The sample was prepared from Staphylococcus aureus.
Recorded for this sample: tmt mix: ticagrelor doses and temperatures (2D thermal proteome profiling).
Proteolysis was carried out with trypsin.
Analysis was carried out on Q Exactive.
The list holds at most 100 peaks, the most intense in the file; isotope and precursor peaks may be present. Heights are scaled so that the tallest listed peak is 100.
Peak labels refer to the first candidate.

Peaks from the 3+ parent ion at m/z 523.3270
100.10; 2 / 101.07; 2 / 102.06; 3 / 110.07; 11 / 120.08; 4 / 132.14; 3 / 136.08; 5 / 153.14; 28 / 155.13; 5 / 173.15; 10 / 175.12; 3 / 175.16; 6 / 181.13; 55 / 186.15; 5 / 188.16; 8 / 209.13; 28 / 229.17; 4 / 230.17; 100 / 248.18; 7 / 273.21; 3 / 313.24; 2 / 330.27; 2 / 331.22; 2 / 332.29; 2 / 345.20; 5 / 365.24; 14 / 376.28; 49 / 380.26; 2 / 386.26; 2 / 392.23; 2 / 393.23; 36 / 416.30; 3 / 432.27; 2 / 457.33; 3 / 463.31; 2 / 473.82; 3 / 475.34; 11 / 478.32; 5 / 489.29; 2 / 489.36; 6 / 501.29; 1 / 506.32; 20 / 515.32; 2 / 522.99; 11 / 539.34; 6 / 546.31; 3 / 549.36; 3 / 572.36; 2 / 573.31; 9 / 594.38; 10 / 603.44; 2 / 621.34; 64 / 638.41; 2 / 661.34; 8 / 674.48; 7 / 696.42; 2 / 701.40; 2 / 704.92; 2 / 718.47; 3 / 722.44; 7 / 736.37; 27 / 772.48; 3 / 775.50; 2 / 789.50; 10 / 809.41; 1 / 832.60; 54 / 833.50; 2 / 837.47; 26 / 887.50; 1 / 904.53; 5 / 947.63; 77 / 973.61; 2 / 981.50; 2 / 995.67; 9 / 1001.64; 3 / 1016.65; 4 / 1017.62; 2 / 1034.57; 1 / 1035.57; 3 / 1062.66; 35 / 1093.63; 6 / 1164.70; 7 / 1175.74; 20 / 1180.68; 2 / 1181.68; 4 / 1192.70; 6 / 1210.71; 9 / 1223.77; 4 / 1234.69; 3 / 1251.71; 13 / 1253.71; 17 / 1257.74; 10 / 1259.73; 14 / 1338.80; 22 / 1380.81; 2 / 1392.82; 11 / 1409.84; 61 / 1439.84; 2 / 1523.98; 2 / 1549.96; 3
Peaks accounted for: 376.28: y1+ +K[TMT6plex]; 475.34: y2+ +V; 638.41: y3+ +Y; 995.67: y4+ +K[TMT6plex]; 1223.77: y6+ +VE; 345.20: b1+ +[TMT6plex]-D; 573.31: b3+ +VE; 1093.63: b5+ +K[TMT6plex]Y; 1192.70: b6+ +V; 457.33: y2-H2O+; 1164.70: a6+; 102.06: imm. E; 136.08: imm. Y; 230.17: intact tag
Proposed peptide: [TMT6plex]-DVEK[TMT6plex]YVK[TMT6plex]
Est. probability: 0.55
Close rivals: none found